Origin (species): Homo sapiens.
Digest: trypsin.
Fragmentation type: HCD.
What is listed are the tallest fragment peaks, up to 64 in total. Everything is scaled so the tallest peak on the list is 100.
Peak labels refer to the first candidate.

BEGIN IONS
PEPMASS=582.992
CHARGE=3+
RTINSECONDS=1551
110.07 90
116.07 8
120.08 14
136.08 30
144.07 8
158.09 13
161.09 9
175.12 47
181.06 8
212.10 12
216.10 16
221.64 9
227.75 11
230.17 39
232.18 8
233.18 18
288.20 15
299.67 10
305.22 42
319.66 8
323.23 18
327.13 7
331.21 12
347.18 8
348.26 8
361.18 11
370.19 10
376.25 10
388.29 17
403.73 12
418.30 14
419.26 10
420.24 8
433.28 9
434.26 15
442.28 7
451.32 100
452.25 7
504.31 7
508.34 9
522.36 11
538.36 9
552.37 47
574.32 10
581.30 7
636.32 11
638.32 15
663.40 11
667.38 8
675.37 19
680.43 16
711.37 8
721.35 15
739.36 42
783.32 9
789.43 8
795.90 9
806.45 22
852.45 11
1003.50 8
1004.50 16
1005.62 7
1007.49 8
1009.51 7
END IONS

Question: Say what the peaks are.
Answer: 305.22: whole tag | 451.32: y1 | 452.25: b1 | 552.37: y2 | 574.32: b3-CH4SO | 581.30: b2 | 638.32: b3 | 663.40: y3-NH3 | 675.37: b4-CH4SO | 680.43: y3 | 711.37: a4 | 721.35: b4-H2O | 739.36: b4 | 852.45: b5

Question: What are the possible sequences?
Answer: [TMTpro]-M[Oxidation]EGTISQQTK[TMTpro]
How sure: 99%

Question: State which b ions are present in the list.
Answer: b1, b2, b3, b4 and b5.